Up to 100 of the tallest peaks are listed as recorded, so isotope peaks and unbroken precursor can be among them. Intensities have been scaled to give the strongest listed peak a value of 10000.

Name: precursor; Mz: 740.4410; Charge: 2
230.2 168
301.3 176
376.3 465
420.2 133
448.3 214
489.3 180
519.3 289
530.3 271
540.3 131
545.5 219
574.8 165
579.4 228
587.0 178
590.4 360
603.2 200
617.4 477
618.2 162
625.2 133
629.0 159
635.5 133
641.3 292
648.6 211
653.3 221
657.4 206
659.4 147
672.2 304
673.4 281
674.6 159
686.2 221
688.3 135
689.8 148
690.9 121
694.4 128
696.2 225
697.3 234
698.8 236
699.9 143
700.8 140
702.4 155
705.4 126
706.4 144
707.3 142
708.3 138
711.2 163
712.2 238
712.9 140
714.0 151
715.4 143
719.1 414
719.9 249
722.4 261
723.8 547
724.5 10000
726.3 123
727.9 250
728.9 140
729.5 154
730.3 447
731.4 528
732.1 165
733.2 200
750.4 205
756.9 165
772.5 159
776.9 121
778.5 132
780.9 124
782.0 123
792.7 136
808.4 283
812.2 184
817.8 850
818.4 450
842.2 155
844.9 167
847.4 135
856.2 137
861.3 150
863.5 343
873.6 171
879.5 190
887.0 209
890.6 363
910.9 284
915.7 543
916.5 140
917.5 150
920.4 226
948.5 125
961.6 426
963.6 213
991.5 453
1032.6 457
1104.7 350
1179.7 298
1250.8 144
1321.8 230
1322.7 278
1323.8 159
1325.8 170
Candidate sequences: {"[TMT6plex]-AFAAC[Carbamidomethyl]LGAIK[TMT6plex]": "99%"}
Modified residues: a TMT 6/10/11-plex tag on the N-terminus, carbamidomethylation on C5 and a TMT 6/10/11-plex tag on K10
Calculated monoisotopic mass: 1478.8685 Da
Precursor error: -0.7 ppm
Bonds covered: 9 of 9
Protein match: Formimidoyltransferase-cyclodeaminase (Ftcd, O88618)
Taxon: Rattus norvegicus
Residues the ladder does not order: none
Fragment assignments:
376.3 → y1
448.3 → b2
519.3 → b3
590.4 → b4
617.4 → y4
618.2 → y4 isotope
722.4 → a5
750.4 → b5
863.5 → b6
890.6 → y6
920.4 → b7
961.6 → y7
963.6 → a8
991.5 → b8
1032.6 → y8
1104.7 → b9
1179.7 → y9

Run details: Origin (species): Rattus norvegicus. Recorded for this sample: strain: Han Wistar (RjHan:WI); time: 12 weeks on diet; diet: CDAA and CSAA animals mixed in one TMT plex. Proteolysis: trypsin. Recorded with CID fragmentation (instrument: Orbitrap Fusion Lumos). Fragment masses are of low resolution, good to about 0.5 m/z.